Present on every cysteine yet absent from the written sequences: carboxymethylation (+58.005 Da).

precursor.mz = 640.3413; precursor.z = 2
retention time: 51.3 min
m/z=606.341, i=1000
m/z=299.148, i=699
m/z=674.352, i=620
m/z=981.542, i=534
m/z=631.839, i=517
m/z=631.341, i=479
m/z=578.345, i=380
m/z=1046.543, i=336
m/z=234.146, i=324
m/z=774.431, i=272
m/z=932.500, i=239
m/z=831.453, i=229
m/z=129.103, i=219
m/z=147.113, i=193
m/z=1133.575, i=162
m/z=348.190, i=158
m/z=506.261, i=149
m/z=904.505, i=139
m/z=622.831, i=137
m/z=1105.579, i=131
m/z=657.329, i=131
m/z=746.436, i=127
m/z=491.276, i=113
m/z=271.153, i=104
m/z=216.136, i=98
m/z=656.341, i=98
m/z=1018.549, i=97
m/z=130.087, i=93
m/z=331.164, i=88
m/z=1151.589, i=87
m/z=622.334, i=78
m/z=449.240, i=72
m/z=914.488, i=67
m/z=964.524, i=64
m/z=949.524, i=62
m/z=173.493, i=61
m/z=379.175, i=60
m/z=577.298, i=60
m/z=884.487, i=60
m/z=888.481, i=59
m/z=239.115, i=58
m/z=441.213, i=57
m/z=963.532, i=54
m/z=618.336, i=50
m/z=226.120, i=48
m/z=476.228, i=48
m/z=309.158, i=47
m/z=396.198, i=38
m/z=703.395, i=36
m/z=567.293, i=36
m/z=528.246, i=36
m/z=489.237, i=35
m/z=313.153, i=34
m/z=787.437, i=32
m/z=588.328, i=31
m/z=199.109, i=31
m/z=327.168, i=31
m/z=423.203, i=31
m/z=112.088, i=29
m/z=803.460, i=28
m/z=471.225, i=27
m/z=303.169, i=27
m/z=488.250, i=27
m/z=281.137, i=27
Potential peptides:
1. (fo)-NRPPLPAGTNSK	strong, 90%
Formula: C54H90N18O18
Precursor error: -0.0 ppm
Backbone bonds with an ion: 10 of 11
Protein match: Lamina-associated polypeptide 2, isoform alpha (TMPO, P42166)
Location: 49-60
Protein's organism: Homo sapiens
Identified fragments: 606.341 [b5]; 299.148 [b2]; 674.352 [y7]; 981.542 [y10]; 631.839 [p-17^2]; 631.341 [p-18^2]; 578.345 [a5]; 1046.543 [b10]; 234.146 [y2]; 774.431 [b7]; 932.500 [b9]; 831.453 [b8]; 129.103 [y1-18]; 147.113 [y1]; 1133.575 [b11]; 348.190 [y3]; 506.261 [y5]; 904.505 [a9]; 1105.579 [a11]; 657.329 [y7-17]; 746.436 [a7]; 491.276 [y10^2]; 271.153 [a2]; 216.136 [y2-18]; 656.341 [y7-18]; 1018.549 [a10]; 130.087 [y1-17]; 331.164 [y3-17]; 449.240 [y4]; 914.488 [b9-18]; 964.524 [y10-17]; 379.175 [b3-17]; 577.298 [y6]; 884.487 [y9]; 441.213 [int. PAGTN]; 963.532 [y10-18]; 226.120 [int. PAG]; 476.228 [b4-17]; 396.198 [b3]; 703.395 [b6]; 567.293 [b11^2]; 528.246 [int. PAGTNS]; 489.237 [y5-17]; 787.437 [y8]; 588.328 [b5-18]; 327.168 [int. PAGT]; 112.088 [R-17 immonium]; 803.460 [a8]; 488.250 [y5-18]; 281.137 [b2-18]

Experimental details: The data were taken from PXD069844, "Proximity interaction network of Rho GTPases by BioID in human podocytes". This sample is of Homo sapiens origin. Experimental condition: material: immortalized podocytes, streptavidin pulldown; treatment: BioID bait Rac1; genotype: wild type. For digestion, trypsin was used. These spectra were measured on Orbitrap Fusion.